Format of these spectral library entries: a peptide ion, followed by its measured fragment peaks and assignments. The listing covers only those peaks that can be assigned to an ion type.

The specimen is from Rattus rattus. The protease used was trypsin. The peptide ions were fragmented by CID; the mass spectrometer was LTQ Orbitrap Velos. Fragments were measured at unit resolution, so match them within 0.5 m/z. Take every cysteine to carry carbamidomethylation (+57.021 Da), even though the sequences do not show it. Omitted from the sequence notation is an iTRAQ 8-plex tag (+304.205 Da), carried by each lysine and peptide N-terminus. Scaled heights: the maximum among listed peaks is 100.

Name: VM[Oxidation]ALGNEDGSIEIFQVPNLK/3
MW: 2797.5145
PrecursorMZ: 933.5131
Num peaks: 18
404.46 5 b1
434.47 3 y1-NH3
451.39 3 y1
564.42 2 y2
678.47 4 y3
735.57 15 b4
775.63 100 y4
776.64 18 y4 isotope
874.84 17 y5
875.68 11 y5 isotope
963.12 4 b15²⁺
1002.90 11 y6
1150.69 13 b8
1151.87 3 b8 isotope
1391.88 5 y9
1407.96 15 b11
1649.95 3 b13
1651.06 2 b13 isotope
Posterior probability: 0.99